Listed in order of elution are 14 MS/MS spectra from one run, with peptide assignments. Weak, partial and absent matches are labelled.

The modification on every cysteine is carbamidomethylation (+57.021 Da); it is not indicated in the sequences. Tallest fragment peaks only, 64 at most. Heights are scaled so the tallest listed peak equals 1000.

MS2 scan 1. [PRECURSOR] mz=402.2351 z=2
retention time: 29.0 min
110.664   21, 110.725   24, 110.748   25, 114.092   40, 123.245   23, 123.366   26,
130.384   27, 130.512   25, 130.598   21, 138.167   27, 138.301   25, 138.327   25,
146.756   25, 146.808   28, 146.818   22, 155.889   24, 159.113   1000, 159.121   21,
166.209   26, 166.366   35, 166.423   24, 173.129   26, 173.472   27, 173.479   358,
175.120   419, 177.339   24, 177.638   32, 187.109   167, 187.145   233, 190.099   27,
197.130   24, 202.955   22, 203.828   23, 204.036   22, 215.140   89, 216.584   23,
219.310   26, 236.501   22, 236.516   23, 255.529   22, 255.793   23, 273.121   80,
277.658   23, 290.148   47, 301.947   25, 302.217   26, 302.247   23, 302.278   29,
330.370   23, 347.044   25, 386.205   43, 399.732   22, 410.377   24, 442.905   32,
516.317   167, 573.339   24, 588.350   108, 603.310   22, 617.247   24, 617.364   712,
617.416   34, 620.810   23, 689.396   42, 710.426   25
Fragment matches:
159.113,a2
175.120,y1
187.109,b2
187.145,internal-TI-CO
197.130,internal-TI-H2O
215.140,internal-TI
273.121,y2-NH3
290.148,y2
386.205,y3-NH3
516.317,y4
617.364,y5
Top hit: SVTILDR - less likely, 30%; or anything else - more likely than not, 70%
Observed mass: 802.456 Da

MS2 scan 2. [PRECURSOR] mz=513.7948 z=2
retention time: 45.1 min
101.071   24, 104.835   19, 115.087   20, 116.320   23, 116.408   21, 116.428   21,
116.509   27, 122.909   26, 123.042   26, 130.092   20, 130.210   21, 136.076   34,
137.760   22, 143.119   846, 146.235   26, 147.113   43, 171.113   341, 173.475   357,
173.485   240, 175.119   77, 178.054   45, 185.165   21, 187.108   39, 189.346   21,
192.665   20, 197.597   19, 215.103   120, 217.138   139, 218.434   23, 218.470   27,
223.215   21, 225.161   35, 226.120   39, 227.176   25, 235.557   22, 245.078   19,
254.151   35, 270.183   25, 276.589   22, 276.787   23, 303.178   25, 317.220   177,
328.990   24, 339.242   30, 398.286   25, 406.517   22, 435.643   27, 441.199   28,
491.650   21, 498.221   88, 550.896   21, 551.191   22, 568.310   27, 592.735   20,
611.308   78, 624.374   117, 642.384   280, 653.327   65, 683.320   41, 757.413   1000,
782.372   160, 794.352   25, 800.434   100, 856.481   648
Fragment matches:
143.119,a2
147.113,y1
171.113,b2
187.108,internal-VD-CO
215.103,internal-VD
245.078,internal-DE
254.151,internal-PVG
270.183,b3
317.220,y3
441.199,internal-VDEP
611.308,b6
624.374,y6-H2O
642.384,y6
757.413,y7
856.481,y8
Top hit: GLVDEPVGIK - more likely than not, 75%; or anything else - less likely, 25%
Observed mass: 1025.575 Da

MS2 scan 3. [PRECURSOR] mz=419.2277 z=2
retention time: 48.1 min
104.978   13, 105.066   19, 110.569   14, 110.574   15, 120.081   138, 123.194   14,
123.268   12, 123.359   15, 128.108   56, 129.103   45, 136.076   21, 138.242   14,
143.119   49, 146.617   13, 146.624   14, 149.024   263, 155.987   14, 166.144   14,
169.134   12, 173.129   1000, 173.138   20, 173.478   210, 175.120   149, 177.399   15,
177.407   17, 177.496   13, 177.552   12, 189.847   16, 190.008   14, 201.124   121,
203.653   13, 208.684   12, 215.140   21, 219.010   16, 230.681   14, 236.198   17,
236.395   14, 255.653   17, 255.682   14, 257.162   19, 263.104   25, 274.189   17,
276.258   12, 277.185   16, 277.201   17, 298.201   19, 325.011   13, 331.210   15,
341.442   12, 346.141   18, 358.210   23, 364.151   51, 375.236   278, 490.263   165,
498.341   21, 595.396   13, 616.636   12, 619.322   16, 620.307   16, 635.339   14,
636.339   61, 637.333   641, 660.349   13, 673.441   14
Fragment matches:
120.081,immonium F
173.129,a2
175.120,y1
201.124,b2
257.162,y2-NH3
263.104,internal-FD
274.189,y2
346.141,internal-FDT-H2O
358.210,y3-NH3
364.151,internal-FDT
375.236,y3
490.263,y4
619.322,y5-H2O
620.307,y5-NH3
637.333,y5
Top hit: SIFDTVR - highly likely, 90%
Mods: none
Theoretical neutral mass: 836.4392 Da
Source protein: Branched-chain amino acid ABC transporter, ATP-binding protein (DVU_0716, Q72E63)
Observed mass: 836.441 Da

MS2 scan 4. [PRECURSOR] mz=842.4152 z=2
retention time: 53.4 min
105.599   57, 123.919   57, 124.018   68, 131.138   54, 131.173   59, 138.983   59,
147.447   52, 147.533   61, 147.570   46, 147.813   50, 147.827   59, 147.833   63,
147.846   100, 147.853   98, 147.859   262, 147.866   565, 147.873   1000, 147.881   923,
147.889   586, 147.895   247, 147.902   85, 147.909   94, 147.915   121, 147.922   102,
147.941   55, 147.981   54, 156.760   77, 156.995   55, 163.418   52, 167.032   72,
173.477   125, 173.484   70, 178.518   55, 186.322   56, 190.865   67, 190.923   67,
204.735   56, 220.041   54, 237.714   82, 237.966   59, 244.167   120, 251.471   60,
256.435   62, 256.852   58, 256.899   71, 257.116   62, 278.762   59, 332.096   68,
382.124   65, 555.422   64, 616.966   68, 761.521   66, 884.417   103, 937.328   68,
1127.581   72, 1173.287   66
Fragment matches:
244.167,y2
1127.581,y10
Top hit: IQEEGPPNELFADPK - less likely, 35%; or anything else - more likely than not, 65%
Observed mass: 1682.816 Da

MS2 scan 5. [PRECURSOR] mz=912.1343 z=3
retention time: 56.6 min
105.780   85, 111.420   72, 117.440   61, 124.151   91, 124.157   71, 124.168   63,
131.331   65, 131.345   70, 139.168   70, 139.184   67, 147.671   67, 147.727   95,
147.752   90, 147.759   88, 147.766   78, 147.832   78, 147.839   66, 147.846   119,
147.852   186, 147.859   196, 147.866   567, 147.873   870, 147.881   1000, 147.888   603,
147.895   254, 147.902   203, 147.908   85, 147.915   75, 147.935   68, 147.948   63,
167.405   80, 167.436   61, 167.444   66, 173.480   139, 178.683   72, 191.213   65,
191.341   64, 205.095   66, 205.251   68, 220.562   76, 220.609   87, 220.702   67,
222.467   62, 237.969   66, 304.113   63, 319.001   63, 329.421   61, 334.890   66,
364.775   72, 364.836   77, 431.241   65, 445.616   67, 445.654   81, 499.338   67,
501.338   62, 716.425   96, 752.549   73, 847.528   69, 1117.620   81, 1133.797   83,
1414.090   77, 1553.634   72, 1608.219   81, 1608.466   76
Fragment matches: no ion series assigned
Top hit: unknown
Observed mass: 2733.381 Da

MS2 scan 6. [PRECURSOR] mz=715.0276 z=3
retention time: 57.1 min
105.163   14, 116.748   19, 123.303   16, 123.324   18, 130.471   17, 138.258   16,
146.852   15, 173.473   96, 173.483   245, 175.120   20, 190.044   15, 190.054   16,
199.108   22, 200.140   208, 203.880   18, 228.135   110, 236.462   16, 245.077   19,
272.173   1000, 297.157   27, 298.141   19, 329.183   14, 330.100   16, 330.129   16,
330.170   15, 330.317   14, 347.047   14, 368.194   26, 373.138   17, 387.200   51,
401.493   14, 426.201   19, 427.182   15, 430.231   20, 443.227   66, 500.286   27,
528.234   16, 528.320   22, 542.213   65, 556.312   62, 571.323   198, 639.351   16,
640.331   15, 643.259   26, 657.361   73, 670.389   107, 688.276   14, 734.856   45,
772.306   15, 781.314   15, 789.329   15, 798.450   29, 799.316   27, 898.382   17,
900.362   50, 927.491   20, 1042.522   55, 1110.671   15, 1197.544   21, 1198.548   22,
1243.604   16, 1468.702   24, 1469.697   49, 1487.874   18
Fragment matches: no ion series assigned
Top hit: unknown
Observed mass: 2142.061 Da

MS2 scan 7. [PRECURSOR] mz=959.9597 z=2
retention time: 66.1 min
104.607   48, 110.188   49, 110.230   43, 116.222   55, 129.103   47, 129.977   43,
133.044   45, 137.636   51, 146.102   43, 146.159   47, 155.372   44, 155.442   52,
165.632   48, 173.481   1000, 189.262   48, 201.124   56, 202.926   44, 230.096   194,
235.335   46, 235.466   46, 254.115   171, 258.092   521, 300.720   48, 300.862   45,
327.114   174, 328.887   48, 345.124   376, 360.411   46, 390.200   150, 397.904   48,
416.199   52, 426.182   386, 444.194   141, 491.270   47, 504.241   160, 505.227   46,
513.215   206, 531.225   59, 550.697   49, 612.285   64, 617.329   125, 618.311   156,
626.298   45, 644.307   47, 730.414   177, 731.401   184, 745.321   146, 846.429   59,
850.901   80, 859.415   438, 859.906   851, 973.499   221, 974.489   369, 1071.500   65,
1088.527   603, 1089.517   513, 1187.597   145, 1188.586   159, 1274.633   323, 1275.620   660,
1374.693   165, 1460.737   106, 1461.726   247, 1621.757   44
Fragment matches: no ion series assigned
Top hit: unidentified
Observed mass: 1917.905 Da

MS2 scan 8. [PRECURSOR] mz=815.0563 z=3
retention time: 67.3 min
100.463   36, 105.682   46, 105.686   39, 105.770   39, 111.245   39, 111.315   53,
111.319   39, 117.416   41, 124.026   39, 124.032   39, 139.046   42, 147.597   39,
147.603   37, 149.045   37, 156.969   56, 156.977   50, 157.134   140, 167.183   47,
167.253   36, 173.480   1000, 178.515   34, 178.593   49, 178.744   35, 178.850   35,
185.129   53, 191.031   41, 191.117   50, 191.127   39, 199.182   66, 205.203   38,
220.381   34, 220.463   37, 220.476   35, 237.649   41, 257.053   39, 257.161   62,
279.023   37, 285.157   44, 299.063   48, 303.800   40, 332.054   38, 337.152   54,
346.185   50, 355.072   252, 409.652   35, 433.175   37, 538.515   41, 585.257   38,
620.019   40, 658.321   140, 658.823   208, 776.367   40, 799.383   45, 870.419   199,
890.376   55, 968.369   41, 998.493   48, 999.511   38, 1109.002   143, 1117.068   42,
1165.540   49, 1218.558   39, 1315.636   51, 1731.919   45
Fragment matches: no ion series assigned
Top hit: unknown
Observed mass: 2442.147 Da

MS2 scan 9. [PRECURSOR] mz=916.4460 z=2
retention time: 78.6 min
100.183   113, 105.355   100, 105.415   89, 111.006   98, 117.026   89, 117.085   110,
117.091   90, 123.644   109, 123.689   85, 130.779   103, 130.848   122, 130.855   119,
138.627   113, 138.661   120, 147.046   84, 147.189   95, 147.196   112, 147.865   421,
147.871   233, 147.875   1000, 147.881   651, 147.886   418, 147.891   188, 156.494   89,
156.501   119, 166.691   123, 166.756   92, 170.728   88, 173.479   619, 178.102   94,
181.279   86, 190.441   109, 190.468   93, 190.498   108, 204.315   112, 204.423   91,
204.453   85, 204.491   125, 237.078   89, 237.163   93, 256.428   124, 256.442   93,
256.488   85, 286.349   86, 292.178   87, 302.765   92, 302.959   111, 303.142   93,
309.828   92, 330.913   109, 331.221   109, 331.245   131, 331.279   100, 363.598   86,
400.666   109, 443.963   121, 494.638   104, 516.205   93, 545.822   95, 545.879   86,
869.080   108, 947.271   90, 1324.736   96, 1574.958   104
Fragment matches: no ion series assigned
Top hit: no reliable match
Observed mass: 1830.877 Da

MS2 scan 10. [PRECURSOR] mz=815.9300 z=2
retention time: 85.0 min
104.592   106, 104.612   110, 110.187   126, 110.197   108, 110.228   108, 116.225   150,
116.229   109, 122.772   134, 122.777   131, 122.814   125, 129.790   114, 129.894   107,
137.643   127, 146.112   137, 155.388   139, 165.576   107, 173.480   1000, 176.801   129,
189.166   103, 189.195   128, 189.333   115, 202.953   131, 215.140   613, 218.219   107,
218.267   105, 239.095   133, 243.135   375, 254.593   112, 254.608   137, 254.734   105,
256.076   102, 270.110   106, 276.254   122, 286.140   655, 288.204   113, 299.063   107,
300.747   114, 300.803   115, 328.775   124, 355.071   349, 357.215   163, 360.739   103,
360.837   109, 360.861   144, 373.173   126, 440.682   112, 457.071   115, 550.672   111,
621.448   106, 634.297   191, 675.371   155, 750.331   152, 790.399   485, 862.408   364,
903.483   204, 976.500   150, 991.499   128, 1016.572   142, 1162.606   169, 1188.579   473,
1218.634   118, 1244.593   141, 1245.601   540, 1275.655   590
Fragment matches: no ion series assigned
Top hit: no peptide assigned
Observed mass: 1629.845 Da

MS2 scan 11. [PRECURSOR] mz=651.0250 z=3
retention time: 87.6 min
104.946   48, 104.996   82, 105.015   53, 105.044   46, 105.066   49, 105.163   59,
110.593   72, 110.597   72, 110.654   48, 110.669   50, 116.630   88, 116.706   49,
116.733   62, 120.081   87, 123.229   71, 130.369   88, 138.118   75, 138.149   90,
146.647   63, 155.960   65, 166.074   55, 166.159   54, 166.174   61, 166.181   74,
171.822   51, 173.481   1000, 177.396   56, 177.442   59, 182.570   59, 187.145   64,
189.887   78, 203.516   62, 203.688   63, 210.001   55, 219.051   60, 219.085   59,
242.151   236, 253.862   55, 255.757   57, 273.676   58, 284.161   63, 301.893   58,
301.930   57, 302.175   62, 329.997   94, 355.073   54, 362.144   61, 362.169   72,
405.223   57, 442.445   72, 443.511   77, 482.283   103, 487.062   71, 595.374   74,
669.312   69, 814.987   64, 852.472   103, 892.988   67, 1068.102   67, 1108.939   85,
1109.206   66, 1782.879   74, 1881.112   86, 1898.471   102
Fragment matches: no ion series assigned
Top hit: not identified
Observed mass: 1950.053 Da

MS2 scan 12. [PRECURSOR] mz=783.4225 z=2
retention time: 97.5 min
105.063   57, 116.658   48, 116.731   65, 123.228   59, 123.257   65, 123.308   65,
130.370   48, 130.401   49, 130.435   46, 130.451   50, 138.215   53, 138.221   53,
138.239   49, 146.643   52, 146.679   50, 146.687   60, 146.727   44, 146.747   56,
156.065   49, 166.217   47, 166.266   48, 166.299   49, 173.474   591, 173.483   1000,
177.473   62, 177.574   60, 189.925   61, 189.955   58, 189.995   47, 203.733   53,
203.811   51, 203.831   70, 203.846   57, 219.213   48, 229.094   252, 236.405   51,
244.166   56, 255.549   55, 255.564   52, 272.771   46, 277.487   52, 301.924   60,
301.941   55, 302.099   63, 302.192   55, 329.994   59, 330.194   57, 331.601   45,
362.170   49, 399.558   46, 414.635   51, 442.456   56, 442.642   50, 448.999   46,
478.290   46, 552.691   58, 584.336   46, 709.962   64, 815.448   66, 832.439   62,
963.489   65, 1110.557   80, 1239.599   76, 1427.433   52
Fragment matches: no ion series assigned
Top hit: not identified
Observed mass: 1564.830 Da

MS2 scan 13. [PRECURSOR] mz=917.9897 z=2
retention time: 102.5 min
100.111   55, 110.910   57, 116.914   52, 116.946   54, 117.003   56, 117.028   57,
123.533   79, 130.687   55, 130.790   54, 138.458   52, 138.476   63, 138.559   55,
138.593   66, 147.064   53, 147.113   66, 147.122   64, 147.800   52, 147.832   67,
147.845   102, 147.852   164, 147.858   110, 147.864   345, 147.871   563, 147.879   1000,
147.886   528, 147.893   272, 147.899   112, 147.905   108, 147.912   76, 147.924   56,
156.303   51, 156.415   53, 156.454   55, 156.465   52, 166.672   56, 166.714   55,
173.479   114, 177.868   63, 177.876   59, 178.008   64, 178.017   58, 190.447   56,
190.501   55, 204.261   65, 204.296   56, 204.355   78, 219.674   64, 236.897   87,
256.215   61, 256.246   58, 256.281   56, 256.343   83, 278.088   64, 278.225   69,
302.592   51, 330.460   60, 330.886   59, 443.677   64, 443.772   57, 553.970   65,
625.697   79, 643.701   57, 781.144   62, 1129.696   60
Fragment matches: no ion series assigned
Top hit: no peptide assigned
Observed mass: 1833.965 Da

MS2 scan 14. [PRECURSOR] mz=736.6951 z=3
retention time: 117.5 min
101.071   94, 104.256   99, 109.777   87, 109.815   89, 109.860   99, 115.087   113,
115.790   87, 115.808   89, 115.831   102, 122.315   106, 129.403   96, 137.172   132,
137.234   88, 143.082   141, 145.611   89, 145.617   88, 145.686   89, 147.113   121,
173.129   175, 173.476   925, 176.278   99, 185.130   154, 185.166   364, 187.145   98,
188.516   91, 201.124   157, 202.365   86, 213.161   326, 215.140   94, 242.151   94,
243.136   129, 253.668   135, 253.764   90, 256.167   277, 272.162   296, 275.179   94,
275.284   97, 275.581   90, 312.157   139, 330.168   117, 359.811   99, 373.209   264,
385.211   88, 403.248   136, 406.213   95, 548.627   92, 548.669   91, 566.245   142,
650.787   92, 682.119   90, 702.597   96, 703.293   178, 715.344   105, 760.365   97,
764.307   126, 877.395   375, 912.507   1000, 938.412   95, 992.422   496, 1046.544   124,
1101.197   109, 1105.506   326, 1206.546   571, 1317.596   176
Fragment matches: no ion series assigned
Top hit: none found
Observed mass: 2207.063 Da

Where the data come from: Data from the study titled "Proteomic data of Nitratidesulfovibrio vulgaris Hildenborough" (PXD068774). Source organism: Nitratidesulfovibrio vulgaris str. Hildenborough. The study examines how the sulfonamide antibiotic sulfamethoxazole (SMX) affects the physiology and proteome of the sulfate-reducing bacterium Nitratidesulfovibrio vulgaris Hildenborough, which transforms SMX anaerobically. Triplicate cultures grown on hydrogen plus acetate with sulfate, with or without 100 µM SMX, and SMX cultures grown with lactate and sulfate were harvested in stationary phase for label-free shotgun proteomics. Recorded for this sample: strain: Hildenborough DSM 644; material: whole cell pellet; treatment: no sulfamethoxazole; dose: 0 µM; medium: hydrogen, acetate, sulfate; time: day 31, late stationary phase; extract: tryptic digest of crude extract. Proteins were proteolysed with trypsin. Which instrument and fragmentation? Orbitrap Fusion and HCD.